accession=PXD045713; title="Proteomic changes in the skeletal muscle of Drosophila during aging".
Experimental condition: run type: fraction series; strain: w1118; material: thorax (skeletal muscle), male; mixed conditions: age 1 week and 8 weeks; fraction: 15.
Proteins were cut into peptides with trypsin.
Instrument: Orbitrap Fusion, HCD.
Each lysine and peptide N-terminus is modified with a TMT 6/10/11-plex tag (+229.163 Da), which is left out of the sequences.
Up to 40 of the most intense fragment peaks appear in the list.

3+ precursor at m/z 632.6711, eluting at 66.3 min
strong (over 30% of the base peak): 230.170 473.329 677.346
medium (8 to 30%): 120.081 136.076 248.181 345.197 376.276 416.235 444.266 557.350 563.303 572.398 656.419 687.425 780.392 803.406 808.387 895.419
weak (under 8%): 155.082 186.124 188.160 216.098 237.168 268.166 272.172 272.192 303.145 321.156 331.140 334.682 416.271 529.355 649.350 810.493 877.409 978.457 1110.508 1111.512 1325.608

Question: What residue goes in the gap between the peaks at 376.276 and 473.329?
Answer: Between the peaks lies a gap of 97.053, matching proline (P), for which the residue mass is 97.053.

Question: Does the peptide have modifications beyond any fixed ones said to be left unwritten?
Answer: No, nothing to report.

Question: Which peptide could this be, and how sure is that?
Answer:
1. GEFNMSTNVDVPK (99%)

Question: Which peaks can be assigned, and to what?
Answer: y1 = 376.276, y2 = 473.329, y2 2+ = 237.168, y3 = 572.398, y4 = 687.425, b2 = 416.235, b3 = 563.303, b4 = 677.346, b5 = 808.387, b6 = 895.419, b8 = 1110.508, b6-H2O = 877.409, b7-H2O = 978.457, a4 = 649.350, a5 = 780.392, int TN = 216.098, immonium F = 120.081, whole tag = 230.170, b8 isotope = 1111.512